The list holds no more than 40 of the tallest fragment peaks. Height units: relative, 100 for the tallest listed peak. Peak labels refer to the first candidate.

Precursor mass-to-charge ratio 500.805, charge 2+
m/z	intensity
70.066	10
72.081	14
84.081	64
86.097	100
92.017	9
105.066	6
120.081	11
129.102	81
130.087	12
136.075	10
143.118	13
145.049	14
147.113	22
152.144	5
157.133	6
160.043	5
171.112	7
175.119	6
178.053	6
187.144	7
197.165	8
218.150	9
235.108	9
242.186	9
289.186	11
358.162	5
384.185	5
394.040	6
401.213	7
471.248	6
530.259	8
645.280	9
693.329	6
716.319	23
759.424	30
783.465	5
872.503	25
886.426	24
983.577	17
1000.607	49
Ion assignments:
- 147.113: y1 +K
- 218.150: y2 +A
- 289.186: y3 +A
- 759.424: y7
- 872.503: y8 +I
- 242.186: b2 +KI
- 783.465: b7
- 129.102: y1-H2O
- 130.087: y1-NH3
- 1000.607: p
- 358.162: internal IDE
- 471.248: internal IDEL
- 84.081: Imm-K-NH3
- 86.097: Imm-L/I
Top candidate: KIDELLAAK
Chance of being right: 0.99
Share of listed intensity explained: 63%; Protein: Ribosome-recycling factor (frr, A5FMF6); Organism: Flavobacterium johnsoniae; Order taken from the database: D3-L6

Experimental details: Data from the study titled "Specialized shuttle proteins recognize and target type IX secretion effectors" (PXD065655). Sample source (organism): Flavobacterium johnsoniae. Digestion: trypsin. Recorded on Q Exactive Plus. Multiply charged fragments may be listed at their singly charged m/z, since the data were charge-deconvoluted.